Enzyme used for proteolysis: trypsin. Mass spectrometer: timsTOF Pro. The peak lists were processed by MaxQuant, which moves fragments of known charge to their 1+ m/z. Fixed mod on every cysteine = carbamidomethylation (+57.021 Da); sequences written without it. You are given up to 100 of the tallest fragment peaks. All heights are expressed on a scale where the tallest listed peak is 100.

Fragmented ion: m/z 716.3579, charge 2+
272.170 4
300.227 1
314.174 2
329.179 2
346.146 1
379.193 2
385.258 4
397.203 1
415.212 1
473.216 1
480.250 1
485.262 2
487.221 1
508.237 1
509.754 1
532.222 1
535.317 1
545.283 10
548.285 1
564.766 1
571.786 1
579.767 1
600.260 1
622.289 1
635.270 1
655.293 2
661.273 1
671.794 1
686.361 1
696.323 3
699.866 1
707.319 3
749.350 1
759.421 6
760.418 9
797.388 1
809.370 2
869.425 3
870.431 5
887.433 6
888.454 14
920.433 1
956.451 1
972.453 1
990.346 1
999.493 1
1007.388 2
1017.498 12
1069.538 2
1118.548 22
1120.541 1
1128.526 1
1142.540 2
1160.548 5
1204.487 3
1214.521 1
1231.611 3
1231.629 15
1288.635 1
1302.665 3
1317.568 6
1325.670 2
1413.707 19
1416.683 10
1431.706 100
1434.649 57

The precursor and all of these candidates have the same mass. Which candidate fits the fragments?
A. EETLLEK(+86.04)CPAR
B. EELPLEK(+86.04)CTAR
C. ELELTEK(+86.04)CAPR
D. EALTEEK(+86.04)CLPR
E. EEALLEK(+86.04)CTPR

EALTEEK(+86.04)CLPR (D). b and y ions with a match: 3 for A, 1 for B, 4 for C, 13 for D and 3 for E.

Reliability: fairly high
Annotation:
ion	m/z
p	1431.706
y8	1118.548
y9	1231.629
y6	888.454
y7	1017.498
y4	545.283
y5	759.421
b7	887.433
b9	1160.548
y3	385.258
y2	272.170
y10	1302.665
b7-H2O	869.425
b6-H2O	655.293
b9-H2O	1142.540
b3	314.174
y7-H2O	999.493
b4-H2O	397.203
b4	415.212